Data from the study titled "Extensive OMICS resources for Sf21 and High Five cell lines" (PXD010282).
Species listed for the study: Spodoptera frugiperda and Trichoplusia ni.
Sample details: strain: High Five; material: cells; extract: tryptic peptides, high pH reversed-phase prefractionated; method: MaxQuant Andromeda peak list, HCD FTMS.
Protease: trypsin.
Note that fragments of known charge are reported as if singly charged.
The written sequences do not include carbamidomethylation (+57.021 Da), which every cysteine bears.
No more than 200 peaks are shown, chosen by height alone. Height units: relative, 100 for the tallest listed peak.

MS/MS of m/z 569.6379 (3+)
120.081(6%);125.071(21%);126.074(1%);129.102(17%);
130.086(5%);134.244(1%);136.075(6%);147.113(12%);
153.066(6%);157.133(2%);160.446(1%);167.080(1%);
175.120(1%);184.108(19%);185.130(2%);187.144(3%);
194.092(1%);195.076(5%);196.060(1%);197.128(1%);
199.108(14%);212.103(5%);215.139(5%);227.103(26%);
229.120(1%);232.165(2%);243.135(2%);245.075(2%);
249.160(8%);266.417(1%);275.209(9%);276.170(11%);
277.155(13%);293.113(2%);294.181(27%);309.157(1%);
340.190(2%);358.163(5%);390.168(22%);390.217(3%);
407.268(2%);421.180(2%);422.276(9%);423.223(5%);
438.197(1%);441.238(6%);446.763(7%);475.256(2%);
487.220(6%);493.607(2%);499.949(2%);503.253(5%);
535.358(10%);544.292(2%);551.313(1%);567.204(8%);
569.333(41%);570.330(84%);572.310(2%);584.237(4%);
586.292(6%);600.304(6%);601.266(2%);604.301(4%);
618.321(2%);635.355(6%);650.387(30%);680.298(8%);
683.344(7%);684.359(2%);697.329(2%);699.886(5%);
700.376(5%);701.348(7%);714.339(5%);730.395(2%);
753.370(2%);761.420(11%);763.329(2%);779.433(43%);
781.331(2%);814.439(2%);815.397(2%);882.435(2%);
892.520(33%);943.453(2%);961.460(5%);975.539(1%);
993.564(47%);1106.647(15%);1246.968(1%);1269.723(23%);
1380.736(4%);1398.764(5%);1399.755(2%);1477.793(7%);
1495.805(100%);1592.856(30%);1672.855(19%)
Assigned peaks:
* 120.08 = immonium F
* 129.10 = y1-H2O
* 130.09 = y1-NH3
* 136.08 = immonium Y
* 147.11 = y1
* 184.11 = a2
* 187.14 = int. LT-CO
* 194.09 = b2-H2O
* 195.08 = b2-NH3
* 197.13 = int. LT-H2O
* 199.11 = int. PE-CO
* 212.10 = b2
* 215.14 = int. LT
* 227.10 = int. PE
* 229.12 = int. DL
* 243.14 = int. LE
* 245.08 = int. ED
* 249.16 = int. YL-CO
* 275.21 = y2
* 276.17 = int. FK
* 277.16 = int. YL
* 293.11 = int. EY
* 309.16 = b3
* 358.16 = int. LED
* 390.17 = int. PEY
* 390.22 = y6++
* 421.18 = b4-NH3
* 422.28 = y3
* 438.20 = b4
* 446.76 = y7++
* 487.22 = int. PPEY
* 503.25 = int. PEYL
* 535.36 = y4
* 584.24 = b5-NH3
* 600.30 = int. PPEYL
* 601.27 = b5
* 604.30 = int. PEYLT
* 635.36 = y10++
* 650.39 = y5
* 697.33 = b6-NH3
* 699.89 = y11++
* 701.35 = int. PPEYLT
* 714.34 = b6
* 761.42 = y6-H2O
* 779.43 = y6
* 815.40 = b7
* 892.52 = y7
* 975.54 = y8-H2O
* 993.56 = y8
* 1106.65 = y9
* 1269.72 = y10
* 1380.74 = y11-H2O
* 1398.76 = y11
* 1477.79 = y12-H2O
* 1495.81 = y12
* 1592.86 = y13
Peptide matches:
1) NPPEYLTLEDLFKK	high, 99%
Modifications: none | Calculated mass: 1705.8927 Da | Precursor error: -0.5 ppm | Explained intensity: 68% | Bond coverage: 13 of 13 | Source protein: Acireductone dioxygenase (LOC113501730, A0A7E5WF00) | Species: Trichoplusia ni | Neutral mass: 1705.892 Da